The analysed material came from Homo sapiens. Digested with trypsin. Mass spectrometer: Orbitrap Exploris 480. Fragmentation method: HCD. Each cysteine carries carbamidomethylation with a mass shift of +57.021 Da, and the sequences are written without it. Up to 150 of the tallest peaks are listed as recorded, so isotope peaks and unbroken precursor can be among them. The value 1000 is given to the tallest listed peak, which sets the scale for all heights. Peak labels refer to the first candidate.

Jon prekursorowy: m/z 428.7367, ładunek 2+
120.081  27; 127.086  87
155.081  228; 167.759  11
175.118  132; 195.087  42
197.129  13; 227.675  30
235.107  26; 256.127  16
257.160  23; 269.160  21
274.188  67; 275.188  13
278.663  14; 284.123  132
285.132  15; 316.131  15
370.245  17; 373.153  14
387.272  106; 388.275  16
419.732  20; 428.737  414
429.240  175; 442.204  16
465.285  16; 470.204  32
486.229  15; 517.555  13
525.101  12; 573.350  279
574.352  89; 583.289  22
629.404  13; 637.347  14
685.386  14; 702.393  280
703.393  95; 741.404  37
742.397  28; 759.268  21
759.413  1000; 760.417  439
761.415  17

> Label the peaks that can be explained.
  759.413 y6
  760.417 y6 M+1
  428.737 precursor(2+)
  702.393 y5
  573.350 y4
  155.081 b2
  429.240 precursor(2+) M+1
  284.123 b3
  175.118 y1
  387.272 y3
  703.393 y5 M+1
  574.352 y4 M+1
  127.086 a2
  274.188 y2
  741.404 y6-18
  470.204 b4
  742.397 y6-17
  257.160 y2-17
  583.289 b5
  419.732 precursor-18(2+)
  761.415 y6 M+2
  370.245 y3-17
  388.275 y3 M+1
  256.127 a3
  316.131 EW internal
  278.663 y4-17(2+)
  373.153 GEW internal

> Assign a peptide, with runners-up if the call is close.
#1 PGEWLVR (prob. 99%)

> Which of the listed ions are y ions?
y1, y2, y3, y4, y5 and y6.